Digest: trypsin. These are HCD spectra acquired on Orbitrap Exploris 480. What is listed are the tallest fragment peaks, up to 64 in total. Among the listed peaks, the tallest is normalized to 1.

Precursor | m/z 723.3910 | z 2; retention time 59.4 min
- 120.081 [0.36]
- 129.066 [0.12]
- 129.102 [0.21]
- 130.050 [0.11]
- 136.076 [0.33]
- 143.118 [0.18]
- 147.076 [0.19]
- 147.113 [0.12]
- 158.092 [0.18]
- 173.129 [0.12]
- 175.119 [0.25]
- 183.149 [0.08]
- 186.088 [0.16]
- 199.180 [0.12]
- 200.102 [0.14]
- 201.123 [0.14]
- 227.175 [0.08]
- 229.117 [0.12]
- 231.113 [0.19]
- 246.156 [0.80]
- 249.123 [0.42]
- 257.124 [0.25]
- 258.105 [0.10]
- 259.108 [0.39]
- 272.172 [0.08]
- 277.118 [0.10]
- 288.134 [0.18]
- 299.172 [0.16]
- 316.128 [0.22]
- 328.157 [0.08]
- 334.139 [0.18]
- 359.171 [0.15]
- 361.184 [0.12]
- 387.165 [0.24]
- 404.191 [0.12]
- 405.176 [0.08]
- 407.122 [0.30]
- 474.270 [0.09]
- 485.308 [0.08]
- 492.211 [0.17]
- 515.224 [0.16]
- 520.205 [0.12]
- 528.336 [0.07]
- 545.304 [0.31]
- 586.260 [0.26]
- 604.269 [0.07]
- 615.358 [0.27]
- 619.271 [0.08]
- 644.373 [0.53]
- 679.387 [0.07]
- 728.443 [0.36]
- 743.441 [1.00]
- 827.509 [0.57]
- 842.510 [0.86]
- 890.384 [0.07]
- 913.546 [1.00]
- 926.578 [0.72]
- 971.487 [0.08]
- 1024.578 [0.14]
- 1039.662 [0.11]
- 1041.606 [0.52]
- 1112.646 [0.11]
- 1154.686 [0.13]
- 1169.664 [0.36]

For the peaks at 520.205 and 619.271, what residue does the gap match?
Subtraction gives 99.066, which matches the residue mass of valine (V) (99.068).

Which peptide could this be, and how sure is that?
SGM(+15.99)DIVVISAGKPR, 99%

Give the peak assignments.
158.092,y1-NH3
175.119,y1
272.172,y2
407.122,b4
492.211,a5
520.205,b5
615.358,y6
619.271,b6
728.443,y7
827.509,y8
926.578,y9
971.487,b10-H2O
1039.662,y10
1154.686,y11

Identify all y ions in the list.
y1, y2, y6, y7, y8, y9, y10 and y11.